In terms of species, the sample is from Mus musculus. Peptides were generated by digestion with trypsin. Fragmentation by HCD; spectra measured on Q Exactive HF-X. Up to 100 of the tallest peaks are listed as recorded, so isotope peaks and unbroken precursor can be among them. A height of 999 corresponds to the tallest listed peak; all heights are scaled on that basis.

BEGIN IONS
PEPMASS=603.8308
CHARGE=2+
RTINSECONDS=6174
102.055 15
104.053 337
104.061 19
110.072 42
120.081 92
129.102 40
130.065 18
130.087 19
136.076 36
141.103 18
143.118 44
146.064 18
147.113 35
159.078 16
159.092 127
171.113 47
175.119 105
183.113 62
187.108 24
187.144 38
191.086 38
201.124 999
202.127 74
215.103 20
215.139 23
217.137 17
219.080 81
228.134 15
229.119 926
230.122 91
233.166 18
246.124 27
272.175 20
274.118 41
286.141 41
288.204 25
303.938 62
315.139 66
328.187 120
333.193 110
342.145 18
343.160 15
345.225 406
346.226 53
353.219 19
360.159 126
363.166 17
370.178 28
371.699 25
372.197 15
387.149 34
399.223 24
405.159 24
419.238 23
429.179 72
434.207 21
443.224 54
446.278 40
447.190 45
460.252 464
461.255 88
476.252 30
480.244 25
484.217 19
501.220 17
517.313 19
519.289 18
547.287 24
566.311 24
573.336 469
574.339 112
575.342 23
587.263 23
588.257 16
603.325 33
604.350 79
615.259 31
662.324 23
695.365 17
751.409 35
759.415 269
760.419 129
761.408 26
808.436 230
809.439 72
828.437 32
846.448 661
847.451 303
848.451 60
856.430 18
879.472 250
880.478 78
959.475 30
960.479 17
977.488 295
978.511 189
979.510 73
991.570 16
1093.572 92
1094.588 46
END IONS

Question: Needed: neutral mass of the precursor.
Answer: First m/z − 1.00728, then × 2: 1205.647 Da.

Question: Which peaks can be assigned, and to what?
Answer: y1+ +K (147.11); y2+ +W (333.19); y3+ +L (446.28); y4+ +A (517.31); y6+ +FS (751.41); y7+ +G (808.44); y8+ +A (879.47); y10+ +DV (1093.57); y10++ (547.29); b2+ +ID (229.12); b3+ +V (328.19); b4+ +A (399.22); y1-H2O+ (129.10); y1-NH3+ (130.09); a2+ (201.12); internal VAG (228.13); internal DVA (286.14); internal DVAG (343.16); internal AGFS (363.17); imm. F (120.08); imm. W (159.09); a2+ isotope (202.13); b2+ isotope (230.12); y7+ isotope (809.44); y8+ isotope (880.48)

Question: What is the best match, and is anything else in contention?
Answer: IDVAGFSALWK
Certainty: firm

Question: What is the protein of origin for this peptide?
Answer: Peflin (Pef1, Q8BFY6), residues 162 to 172.

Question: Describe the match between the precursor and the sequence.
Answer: The calculated m/z comes out at 603.8295, for an error of +2.1 ppm.

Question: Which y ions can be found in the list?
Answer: y1, y2, y3, y4, y6, y7, y8 and y10.

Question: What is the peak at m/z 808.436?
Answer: m/z 808.436 is assigned as y7+, that is, the last 7 residues (GFSALWK), charge 1+.